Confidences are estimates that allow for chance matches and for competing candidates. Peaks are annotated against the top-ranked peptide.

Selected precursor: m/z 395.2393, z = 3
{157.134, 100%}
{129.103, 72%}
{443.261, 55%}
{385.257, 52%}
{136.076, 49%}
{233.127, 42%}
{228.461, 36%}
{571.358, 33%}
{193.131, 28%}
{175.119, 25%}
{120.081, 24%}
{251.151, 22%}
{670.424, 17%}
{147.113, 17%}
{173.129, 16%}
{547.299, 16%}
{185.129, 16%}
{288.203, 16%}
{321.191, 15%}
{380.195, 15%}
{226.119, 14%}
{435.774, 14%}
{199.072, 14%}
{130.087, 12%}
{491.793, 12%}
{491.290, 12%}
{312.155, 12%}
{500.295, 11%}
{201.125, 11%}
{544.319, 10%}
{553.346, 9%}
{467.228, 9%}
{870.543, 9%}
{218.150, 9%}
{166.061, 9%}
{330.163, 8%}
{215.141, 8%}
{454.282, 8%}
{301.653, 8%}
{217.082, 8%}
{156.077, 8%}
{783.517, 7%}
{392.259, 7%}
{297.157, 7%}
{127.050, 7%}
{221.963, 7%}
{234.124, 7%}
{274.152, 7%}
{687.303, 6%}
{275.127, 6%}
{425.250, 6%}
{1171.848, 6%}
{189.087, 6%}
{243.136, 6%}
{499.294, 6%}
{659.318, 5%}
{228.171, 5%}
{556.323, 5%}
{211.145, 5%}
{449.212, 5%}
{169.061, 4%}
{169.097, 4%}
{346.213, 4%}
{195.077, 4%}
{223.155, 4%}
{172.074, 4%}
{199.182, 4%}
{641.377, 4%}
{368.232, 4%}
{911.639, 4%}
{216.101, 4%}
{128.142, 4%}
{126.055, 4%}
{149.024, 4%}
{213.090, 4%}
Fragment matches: 129.103 = y1-18; 130.087 = y1-17; 147.113 = y1; 157.134 = a2; 185.129 = b2; 201.125 = y2-17; 218.150 = y2; 297.157 = PQA internal; 346.213 = y3; 392.259 = y7^2+; 425.250 = y4-18; 435.774 = y8^2+; 443.261 = y4; 491.290 = y9-18^2+; 491.793 = y9-18^2+ isotope; 500.295 = y9^2+; 571.358 = y5; 670.424 = y6; 783.517 = y7; 870.543 = y8
Candidates: {"AIESLVKPQAK": 0.99}
Modifications: none; Theoretical neutral mass: 1182.6972 Da; Error: -1.0 ppm; Share of listed intensity explained: 41%; Bond coverage: 9 of 10; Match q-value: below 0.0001; Protein's organism: Homo sapiens; Residues whose order the peaks leave open: A1-I2
Likely interfering peptide: LHESYGNPLR (3+, m/z 395.87): 175.119 = y1; 251.151 = b2; 288.203 = y2; 380.195 = b3; 385.257 = y3; 467.228 = b4; 556.323 = y5

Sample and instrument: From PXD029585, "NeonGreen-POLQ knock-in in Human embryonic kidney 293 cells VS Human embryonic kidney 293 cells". Sample organism: Homo sapiens. Recorded for this sample: strain: HEK-293T; material: nuclear extract; extract: mNeonGreen-Trap immunoprecipitation. The digestion used trypsin. Mass spectrometer: Orbitrap Exploris 480. Fragmentation method: HCD.